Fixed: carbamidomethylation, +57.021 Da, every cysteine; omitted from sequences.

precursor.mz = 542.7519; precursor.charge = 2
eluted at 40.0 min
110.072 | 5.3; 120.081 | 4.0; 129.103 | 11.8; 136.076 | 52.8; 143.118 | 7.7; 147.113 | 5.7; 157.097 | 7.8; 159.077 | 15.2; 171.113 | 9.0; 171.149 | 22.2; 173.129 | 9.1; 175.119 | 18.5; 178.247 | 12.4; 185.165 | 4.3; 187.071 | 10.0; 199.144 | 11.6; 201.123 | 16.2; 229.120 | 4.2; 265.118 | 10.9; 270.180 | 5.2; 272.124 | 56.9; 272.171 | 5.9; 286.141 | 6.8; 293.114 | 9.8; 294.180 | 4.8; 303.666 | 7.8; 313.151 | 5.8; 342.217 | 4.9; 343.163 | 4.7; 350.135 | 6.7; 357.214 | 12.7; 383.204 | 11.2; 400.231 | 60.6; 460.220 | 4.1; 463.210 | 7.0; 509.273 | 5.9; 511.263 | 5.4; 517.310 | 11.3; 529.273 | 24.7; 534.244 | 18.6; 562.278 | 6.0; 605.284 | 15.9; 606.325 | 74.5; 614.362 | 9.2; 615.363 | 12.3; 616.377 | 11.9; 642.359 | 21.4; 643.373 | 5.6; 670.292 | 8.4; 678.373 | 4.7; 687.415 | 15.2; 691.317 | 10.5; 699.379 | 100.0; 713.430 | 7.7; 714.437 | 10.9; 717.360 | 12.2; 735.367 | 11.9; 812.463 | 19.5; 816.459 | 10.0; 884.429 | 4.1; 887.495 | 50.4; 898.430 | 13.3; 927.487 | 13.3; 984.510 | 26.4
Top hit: DAYEPGSAFK
Estimated probability: 99%
Lower-ranked matches: n/a
Mods: none
Molecular formula: C49H69N11O17
Precursor error: +1.8 ppm
Cleavages seen: 6 of 9
Order not fixed by the main ion series: D1-A2, G6-A8
Annotation: 606.325 is y6, 136.076 is imm. Y, 159.077 is a2, 898.430 is y8, 717.360 is y7-H2O, 735.367 is y7, 129.103 is y1-H2O, 187.071 is b2, 303.666 is y6++, 350.135 is b3, 509.273 is y5, 313.151 is PGSA internal, 147.113 is y1, 294.180 is y2, 460.220 is PGSAF internal, 120.081 is imm. F
Likely also present: VGDLGLEPGAR (2+), giving 157.097 is b2, 175.119 is y1, 272.124 is b3, 400.231 is y4, 529.273 is y5, 642.359 is y6, 699.379 is y7, 812.463 is y8, 927.487 is y9, 984.510 is y10

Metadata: The origin of the sample is Moorella thermoacetica ATCC 39073. Recorded for this sample: strain: ATCC 39073. Protein digestion was performed with trypsin. Spectra from Orbitrap Fusion Lumos, fragmentation method HCD.